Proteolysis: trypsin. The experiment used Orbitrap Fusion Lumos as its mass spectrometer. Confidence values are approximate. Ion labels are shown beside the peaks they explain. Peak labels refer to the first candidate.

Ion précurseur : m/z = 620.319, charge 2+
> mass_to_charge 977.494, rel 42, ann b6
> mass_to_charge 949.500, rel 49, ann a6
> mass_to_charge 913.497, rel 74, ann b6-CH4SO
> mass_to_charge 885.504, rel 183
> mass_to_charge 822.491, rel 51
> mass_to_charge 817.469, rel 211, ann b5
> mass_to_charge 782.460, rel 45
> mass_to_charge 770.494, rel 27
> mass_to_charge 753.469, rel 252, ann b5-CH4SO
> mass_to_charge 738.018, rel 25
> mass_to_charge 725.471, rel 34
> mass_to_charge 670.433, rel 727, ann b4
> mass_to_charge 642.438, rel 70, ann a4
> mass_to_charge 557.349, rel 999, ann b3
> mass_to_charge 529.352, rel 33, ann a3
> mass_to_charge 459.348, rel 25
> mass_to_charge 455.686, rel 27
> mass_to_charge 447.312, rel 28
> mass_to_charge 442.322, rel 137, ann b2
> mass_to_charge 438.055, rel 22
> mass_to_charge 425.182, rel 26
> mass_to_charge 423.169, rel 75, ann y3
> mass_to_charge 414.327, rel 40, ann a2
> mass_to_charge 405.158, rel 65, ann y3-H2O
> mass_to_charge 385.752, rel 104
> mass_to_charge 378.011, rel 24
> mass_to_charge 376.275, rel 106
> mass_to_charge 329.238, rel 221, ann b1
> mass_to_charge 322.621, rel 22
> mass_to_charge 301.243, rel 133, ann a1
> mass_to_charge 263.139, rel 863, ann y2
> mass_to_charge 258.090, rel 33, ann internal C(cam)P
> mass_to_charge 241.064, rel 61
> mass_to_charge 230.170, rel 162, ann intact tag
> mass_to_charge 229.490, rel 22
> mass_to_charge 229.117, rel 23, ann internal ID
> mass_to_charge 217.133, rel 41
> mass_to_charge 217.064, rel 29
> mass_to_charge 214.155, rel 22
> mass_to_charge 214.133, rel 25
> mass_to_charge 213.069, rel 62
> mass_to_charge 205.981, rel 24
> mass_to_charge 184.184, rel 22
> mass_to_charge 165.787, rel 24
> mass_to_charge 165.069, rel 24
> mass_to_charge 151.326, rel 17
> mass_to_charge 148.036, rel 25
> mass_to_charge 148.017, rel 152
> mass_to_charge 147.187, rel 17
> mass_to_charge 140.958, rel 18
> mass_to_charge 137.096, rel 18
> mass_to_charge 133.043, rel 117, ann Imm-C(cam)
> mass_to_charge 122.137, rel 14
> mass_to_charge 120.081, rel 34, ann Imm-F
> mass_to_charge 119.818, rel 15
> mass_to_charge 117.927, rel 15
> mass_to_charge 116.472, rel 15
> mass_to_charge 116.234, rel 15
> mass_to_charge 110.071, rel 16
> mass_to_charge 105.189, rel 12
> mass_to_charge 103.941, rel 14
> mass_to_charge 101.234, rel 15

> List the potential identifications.
(tmt)-VIDLM(ox)C(cam)PF, very high, 99%

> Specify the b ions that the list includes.
b1, b2, b3, b4, b5 and b6.

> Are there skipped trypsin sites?
None present.

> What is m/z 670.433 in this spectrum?
The signal at m/z 670.433 corresponds to b4, namely the first 4 residues (VIDL), charge 1+.